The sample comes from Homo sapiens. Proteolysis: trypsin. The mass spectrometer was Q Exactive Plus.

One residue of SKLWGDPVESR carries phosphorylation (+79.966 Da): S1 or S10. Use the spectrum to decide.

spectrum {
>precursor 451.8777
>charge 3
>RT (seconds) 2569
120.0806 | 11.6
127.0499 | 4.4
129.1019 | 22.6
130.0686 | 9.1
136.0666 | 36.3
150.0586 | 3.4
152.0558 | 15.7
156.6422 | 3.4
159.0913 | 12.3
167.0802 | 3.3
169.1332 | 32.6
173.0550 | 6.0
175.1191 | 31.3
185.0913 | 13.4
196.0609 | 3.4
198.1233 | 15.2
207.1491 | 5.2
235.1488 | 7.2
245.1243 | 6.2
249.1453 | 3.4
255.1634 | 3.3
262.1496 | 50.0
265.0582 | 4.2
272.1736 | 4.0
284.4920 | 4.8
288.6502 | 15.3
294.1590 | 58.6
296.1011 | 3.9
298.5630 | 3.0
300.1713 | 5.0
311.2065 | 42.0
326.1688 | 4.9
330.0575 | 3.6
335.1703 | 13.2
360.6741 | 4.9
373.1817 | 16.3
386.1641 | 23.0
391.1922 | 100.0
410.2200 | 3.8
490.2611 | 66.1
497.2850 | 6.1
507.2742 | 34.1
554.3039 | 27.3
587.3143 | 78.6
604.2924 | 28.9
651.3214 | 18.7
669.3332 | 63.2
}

Modification at S1 explains y3 at 391.1922, y4 at 490.2611 and y5 at 587.3143; modification at S10 does not. The answer is S1, corresponding to S[+79.9663]KLWGDPVESR.

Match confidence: near certain
Peak assignments: 175.1191 (y1) | 262.1496 (y2) | 391.1922 (y3) | 490.2611 (y4) | 587.3143 (y5) | 294.1590 (y5(2+)) | 296.1011 (b2) | 245.1243 (y2-NH3) | 373.1817 (y3-H2O) | 198.1233 (b2-H3PO4) | 311.2065 (b3-H3PO4) | 497.2850 (b4-H3PO4) | 249.1453 (b4-H3PO4(2+)) | 554.3039 (b5-H3PO4) | 669.3332 (b6-H3PO4) | 335.1703 (b6-H3PO4(2+)) | 173.0550 (internal-GD) | 272.1736 (internal-LW-CO) | 300.1713 (internal-LW) | 326.1688 (internal-PVE) | 159.0913 (W immonium)